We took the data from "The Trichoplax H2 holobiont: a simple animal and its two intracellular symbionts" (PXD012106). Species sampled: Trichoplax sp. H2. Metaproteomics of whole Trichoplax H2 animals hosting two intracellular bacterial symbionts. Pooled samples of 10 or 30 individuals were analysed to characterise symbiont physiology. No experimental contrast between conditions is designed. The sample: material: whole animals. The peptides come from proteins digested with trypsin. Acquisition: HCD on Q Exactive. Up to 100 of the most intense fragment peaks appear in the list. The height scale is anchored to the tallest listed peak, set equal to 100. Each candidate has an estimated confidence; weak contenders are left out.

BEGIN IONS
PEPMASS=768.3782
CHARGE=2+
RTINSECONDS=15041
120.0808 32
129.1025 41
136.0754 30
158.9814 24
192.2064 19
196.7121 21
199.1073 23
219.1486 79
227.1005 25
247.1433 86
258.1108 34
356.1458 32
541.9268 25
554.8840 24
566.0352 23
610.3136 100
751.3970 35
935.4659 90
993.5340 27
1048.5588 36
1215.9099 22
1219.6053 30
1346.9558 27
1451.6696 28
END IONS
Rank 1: EQTEIAQDIFWR [90%]
Molecular formula: C69H102N18O22
Calculated mass: 1534.7416 Da
Precursor error: +0.2 ppm
Cleavages seen: 3 of 11
Stretches of unproven order: E1-Q2, T3-E4, A6-R12
Peak identities: 935.4659 y7+; 1048.5588 y8+; 258.1108 b2+; 120.0808 Imm-F